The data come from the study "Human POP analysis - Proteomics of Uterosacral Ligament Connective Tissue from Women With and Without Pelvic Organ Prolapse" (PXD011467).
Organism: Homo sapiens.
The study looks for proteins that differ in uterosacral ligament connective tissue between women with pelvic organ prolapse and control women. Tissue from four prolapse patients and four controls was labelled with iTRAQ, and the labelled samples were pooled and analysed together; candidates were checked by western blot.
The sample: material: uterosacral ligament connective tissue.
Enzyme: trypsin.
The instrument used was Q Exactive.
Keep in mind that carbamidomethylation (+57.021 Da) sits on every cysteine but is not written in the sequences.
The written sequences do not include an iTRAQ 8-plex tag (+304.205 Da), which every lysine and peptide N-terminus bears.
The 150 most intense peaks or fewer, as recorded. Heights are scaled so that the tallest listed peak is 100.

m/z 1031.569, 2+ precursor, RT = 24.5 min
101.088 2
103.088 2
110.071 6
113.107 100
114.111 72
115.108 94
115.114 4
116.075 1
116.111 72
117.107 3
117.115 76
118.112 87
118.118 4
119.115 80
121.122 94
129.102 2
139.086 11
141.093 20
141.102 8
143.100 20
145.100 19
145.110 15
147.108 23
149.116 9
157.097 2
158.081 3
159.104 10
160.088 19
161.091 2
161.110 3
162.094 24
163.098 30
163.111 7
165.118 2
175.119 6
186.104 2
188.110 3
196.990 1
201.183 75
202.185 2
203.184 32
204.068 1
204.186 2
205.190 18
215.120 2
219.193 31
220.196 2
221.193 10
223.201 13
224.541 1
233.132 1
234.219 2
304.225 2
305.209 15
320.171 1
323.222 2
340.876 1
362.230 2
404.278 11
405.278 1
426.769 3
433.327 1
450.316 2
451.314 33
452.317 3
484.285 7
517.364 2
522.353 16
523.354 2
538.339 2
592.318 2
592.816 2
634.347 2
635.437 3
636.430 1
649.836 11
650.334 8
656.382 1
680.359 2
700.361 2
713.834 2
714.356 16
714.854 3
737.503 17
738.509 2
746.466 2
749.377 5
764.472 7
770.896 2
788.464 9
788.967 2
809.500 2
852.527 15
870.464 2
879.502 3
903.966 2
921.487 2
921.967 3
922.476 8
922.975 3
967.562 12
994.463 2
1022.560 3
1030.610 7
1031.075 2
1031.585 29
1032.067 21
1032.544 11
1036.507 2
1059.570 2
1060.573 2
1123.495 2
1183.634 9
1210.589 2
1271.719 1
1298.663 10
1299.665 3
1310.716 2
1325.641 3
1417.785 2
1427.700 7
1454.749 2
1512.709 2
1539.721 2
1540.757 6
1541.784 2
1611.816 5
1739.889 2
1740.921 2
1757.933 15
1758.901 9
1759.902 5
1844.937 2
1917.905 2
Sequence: KDDTDDEIAK
ID confidence: near certain, 99%
Runners-up: none found
Monoisotopic mass: 2061.1358 Da
Cleavages seen: 8 of 9
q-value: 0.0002
Measured neutral mass: 2061.123 Da
Residues whose order the peaks leave open: T4-D5
Assignments:
- 451.314: y1
- 522.353: y2
- 635.437: y3
- 764.472: y4
- 879.502: y5
- 1210.589: y8
- 1325.641: y9
- 737.503: b1
- 852.527: b2
- 967.562: b3
- 1183.634: b5
- 592.318: b5(2+)
- 1298.663: b6
- 649.836: b6(2+)
- 1427.700: b7
- 714.356: b7(2+)
- 1540.757: b8
- 770.896: b8(2+)
- 1611.816: b9
- 746.466: y4-H2O
- 1022.560: precursor-H2O(2+)
- 305.209: tag ion
- 113.107: reporter ion
- 114.111: reporter ion
- 115.108: reporter ion
- 115.114: reporter ion
- 116.111: reporter ion
- 117.107: reporter ion
- 117.115: reporter ion
- 118.112: reporter ion
- 118.118: reporter ion
- 119.115: reporter ion
- 121.122: reporter ion
- 452.317: y1 M+1
- 523.354: y2 M+1
- 592.816: b5(2+) M+1
- 650.334: b6(2+) M+1
- 714.854: b7(2+) M+1
- 738.509: b1 M+1
- 1299.665: b6 M+1